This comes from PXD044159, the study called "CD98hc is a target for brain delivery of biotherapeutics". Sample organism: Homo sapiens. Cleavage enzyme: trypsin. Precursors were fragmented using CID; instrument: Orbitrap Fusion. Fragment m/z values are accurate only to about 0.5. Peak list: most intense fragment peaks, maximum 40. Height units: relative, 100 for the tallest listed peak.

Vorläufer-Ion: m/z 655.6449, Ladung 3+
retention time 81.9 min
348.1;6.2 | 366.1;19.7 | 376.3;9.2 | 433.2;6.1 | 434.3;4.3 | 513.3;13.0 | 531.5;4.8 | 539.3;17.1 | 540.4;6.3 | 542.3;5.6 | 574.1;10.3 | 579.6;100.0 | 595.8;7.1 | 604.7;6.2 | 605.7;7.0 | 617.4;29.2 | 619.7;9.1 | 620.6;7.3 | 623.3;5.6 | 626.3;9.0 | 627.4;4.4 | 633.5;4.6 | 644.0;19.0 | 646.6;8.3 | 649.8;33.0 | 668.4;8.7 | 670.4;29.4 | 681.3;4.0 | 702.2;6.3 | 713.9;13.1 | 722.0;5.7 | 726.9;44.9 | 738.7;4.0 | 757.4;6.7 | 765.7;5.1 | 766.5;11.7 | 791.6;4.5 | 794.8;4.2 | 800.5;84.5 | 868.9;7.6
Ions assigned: 376.3 is y_1 | 539.3 is y_2 | 668.4 is y_3 | 604.7 is y_7^2+ | 670.4 is y_8^2+ | 726.9 is y_9^2+ | 800.5 is y_10^2+ | 868.9 is y_11^2+ | 579.6 is y_11^3+ | 617.4 is y_12^3+ | 366.1 is b_3 | 513.3 is b_4 | 626.3 is b_5 | 757.4 is b_6 | 713.9 is b_11^2+ | 348.1 is b_3-H2O | 627.4 is b_5 isotope
Peptide: DLHFLMEC[Carbamidomethyl]NHEYK[TMT6plex]
Estimated probability: 0.99
Modifications: carbamidomethylation on C8 and a TMT 6/10/11-plex tag on K13; Chemical formula: C84[13C]4H130N21[15N]O25S2; Calculated mass: 1963.9123 Da; Precursor error: +0.3 ppm; Matched intensity: 69%; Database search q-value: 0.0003; From protein: Sorting nexin-9 (SNX9, Q9Y5X1); Protein's organism: Homo sapiens; Observed mass: 1963.913 Da; Residues the ladder does not order: E7-H10